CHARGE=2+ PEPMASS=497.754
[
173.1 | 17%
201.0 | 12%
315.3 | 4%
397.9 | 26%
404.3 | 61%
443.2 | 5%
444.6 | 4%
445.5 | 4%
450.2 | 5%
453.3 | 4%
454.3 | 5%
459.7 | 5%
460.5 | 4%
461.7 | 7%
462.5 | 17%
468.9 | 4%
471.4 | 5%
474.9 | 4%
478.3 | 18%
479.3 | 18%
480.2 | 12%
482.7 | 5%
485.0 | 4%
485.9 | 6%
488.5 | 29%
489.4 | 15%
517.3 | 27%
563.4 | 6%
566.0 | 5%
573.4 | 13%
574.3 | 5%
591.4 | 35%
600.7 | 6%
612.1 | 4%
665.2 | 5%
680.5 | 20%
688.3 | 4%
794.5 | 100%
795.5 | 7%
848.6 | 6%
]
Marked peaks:
404.3	y(3)+
517.3	y(4)+
680.5	y(5)+
794.5	y(6)+
397.9	y(6)++
454.3	y(7)++
201.0	b(2)+
315.3	b(3)+
478.3	b(4)+
591.4	b(5)+
688.3	b(6)+
848.6	b(7)+
573.4	b(5)-H2O+
173.1	a(2)+
563.4	a(5)+
795.5	y(6)+ iso1
Peptide call: SLNYIPC[+57.0215]K (0.99)
PTMs: carbamidomethylation on C7; Formula: C44H71N11O13S; Bonds covered: 7 of 7; Source protein: WD repeat and FYVE domain-containing protein 3 (Wdfy3, Q6VNB8); Residues: 454-461

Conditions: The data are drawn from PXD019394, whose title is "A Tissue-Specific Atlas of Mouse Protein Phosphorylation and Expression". The analysed material came from Mus musculus. Recorded for this sample: run type: fraction series; material: brain; extract: whole proteome, in-gel tryptic digest; fraction: 1. Peptides were generated by digestion with trypsin. Peptides were fragmented with CID and the spectra were recorded on LTQ Orbitrap. Low-resolution MS/MS; allow 0.5 m/z on fragment masses.